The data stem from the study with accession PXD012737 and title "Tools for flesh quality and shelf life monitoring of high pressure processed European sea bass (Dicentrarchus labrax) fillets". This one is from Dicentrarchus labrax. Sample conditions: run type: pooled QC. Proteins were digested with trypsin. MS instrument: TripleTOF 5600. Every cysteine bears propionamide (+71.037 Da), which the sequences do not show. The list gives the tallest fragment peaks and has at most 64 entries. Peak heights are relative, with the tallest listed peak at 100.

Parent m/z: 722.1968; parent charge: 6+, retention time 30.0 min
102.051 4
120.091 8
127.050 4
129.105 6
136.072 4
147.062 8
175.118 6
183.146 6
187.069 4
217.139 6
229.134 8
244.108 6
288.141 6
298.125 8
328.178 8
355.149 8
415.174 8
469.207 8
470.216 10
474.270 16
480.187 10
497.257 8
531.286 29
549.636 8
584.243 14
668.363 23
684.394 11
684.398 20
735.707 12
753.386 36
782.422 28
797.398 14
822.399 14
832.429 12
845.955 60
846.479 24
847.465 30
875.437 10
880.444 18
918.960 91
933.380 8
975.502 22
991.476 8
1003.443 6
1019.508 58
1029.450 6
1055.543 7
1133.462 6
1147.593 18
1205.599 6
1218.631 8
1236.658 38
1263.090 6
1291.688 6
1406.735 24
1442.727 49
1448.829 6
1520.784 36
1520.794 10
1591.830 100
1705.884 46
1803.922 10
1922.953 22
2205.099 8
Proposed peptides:
1) KPRPTRAEANDVANAVLDGNDCIMLSGETAKGDYPLEAVR [90%]
Monoisotopic mass: 4327.1325 Da; Error: +1.1 ppm; Backbone bonds with an ion: 19 of 39; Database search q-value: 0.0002; Observed mass: 4327.137 Da; Residues whose order the peaks leave open: K1-D11, D18-D21, L25-S26, G27-T29, G32-D33, P35-L36, E37-V39
Marked peaks:
175.12  y1
474.27  y4
684.40  y6
847.47  y7
1019.51  y9
1147.59  y10
1218.63  y11
753.39  y14²⁺
1705.88  y16
918.96  y17²⁺
975.50  y18²⁺
1263.09  y23²⁺
1236.66  b11
668.36  b12²⁺
1406.74  b13
1520.79  b14
1591.83  b15
531.29  b15³⁺
845.96  b16²⁺
2205.10  b21
735.71  b21³⁺